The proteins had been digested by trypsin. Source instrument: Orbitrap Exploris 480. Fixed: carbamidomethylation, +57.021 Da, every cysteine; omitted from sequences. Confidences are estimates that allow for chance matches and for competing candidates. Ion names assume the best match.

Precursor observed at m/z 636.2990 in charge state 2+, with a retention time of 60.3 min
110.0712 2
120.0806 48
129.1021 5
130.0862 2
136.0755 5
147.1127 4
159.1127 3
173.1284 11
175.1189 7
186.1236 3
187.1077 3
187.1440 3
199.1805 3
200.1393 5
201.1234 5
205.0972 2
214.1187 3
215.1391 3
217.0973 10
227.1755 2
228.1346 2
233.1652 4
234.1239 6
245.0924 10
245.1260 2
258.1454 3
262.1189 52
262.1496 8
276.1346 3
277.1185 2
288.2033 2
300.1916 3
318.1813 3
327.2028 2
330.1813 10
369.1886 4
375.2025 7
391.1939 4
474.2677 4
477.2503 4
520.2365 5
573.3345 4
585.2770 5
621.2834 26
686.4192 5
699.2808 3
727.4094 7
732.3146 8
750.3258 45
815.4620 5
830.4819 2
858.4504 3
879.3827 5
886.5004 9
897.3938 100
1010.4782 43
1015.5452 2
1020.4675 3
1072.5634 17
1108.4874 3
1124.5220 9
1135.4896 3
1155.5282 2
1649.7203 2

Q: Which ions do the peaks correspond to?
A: 175.1189 -> y1 | 262.1496 -> y2 | 391.1939 -> y3 | 520.2365 -> y4 | 621.2834 -> y5 | 750.3258 -> y6 | 897.3938 -> y7 | 1010.4782 -> y8 | 1124.5220 -> y9 | 262.1189 -> b2 | 375.2025 -> b3 | 245.1260 -> y2-NH3 | 732.3146 -> y6-H2O | 879.3827 -> y7-H2O | 245.0924 -> b2-NH3 | 234.1239 -> a2 | 200.1393 -> NI-CO internal | 228.1346 -> NI internal | 277.1185 -> FE internal | 120.0806 -> Imm-F

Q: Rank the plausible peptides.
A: FNIFETEESR
Probability: 0.99
Runners-up: none

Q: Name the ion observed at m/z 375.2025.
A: m/z 375.2025 is assigned as b3, that is, the first 3 residues (FNI), charge 1+.

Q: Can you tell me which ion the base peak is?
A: m/z 897.3938 is assigned as y7, that is, the last 7 residues (FETEESR), charge 1+.

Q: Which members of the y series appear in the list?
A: y1, y2, y3, y4, y5, y6, y7, y8 and y9.